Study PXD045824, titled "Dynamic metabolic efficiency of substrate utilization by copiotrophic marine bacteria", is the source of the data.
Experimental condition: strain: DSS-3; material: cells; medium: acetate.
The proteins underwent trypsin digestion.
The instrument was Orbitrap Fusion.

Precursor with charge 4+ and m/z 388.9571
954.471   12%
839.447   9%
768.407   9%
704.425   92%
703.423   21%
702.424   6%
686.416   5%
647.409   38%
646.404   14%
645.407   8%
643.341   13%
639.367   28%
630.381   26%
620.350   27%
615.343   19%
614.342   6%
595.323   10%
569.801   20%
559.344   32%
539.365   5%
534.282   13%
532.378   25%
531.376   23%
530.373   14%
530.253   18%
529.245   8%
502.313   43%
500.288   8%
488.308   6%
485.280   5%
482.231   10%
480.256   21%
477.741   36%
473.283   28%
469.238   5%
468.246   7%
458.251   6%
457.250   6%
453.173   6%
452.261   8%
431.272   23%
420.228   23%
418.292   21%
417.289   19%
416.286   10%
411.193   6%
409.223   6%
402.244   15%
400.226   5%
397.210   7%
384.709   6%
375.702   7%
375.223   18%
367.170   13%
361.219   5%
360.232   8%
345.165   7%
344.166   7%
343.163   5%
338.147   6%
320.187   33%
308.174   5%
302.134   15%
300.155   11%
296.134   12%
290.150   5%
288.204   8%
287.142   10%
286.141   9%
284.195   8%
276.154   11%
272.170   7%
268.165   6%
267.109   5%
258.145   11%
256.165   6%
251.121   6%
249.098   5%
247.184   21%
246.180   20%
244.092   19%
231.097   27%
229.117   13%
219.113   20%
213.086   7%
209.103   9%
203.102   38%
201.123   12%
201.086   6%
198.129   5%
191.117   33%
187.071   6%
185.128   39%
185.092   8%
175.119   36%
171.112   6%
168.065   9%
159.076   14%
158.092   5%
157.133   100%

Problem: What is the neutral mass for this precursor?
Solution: Subtract 1.00728 from the m/z and multiply the result by 4: 1551.799 Da.

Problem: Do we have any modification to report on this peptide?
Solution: No, none to report.

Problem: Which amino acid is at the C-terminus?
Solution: Residue: arginine (R).

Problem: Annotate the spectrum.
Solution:
* 157.133 = a2
* 502.313 = y5
* 185.128 = b2
* 477.741 = y9²⁺
* 175.119 = y1
* 320.187 = y6²⁺
* 639.367 = y6
* 420.228 = y8²⁺
* 431.272 = y4
* 569.801 = y11²⁺
* 302.134 = int. TEA
* 534.282 = y10²⁺
* 954.471 = y9
* 300.155 = int. ALD
* 768.407 = y7
* 839.447 = y8
* 360.232 = y3
* 468.246 = b5-H2O
* 397.210 = b4-H2O
* 375.702 = y7-H2O²⁺
* 453.173 = int. DAEH
* 384.709 = y7²⁺
* 268.165 = b3-H2O
* 338.147 = int. AEH
* 485.280 = y5-NH3
* 158.092 = y1-NH3

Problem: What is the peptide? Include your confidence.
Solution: AITEALDAEHAAGKR [0.99]
Likely also present: FAAIVEK/2 at m/z 389.23, with b2 219.113, y2 276.154, b3 290.150, y3 375.223, y4 488.308, y5 559.344, y6 630.381